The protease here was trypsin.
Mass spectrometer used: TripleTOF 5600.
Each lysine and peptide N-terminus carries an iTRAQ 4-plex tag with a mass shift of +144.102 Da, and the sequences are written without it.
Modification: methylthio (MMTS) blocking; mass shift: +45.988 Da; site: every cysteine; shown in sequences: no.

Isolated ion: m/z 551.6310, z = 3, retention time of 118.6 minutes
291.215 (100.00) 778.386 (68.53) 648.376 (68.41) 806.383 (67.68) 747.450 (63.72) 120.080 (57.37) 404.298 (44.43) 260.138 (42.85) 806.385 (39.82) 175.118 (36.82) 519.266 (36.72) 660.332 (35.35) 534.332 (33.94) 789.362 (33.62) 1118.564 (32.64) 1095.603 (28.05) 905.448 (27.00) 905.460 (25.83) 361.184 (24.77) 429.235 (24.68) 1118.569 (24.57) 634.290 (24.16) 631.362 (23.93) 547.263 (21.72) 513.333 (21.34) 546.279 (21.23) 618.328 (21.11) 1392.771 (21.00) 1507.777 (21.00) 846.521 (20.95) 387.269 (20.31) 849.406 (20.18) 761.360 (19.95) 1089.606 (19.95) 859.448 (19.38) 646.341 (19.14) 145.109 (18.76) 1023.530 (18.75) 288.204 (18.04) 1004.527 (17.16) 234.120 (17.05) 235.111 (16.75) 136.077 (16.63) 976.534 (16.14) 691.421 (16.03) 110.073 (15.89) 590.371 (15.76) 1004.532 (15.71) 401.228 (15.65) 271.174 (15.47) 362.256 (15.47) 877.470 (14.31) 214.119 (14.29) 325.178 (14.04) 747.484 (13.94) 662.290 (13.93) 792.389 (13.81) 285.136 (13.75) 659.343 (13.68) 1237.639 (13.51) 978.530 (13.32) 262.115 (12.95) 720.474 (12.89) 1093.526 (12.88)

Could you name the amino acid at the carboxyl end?
Lysine, i.e. K.

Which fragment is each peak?
291.215 [y1 +K], 404.298 [y2 +I], 590.371 [y3 +W], 691.421 [y4 +T], 429.235 [b2 +FH], 792.389 [b5 +FTD], 849.406 [b6 +G], 387.269 [y2-17], 659.343 [b4-18], 110.073 [immonium H], 120.080 [immonium F], 145.109 [intact tag]

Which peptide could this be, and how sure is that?
FHFTDGITWIK 95%
Probable co-eluting peptide: DFRNEVVNFVLR, charge 3, m/z 551.31; its peaks: 175.118 [y1], 288.204 [y2], 648.376 [y5], 747.450 [y6], 806.385 [b5], 846.521 [y7], 905.460 [b6], 1004.527 [b7], 1089.606 [y9], 1118.569 [b8], 1392.771 [y11]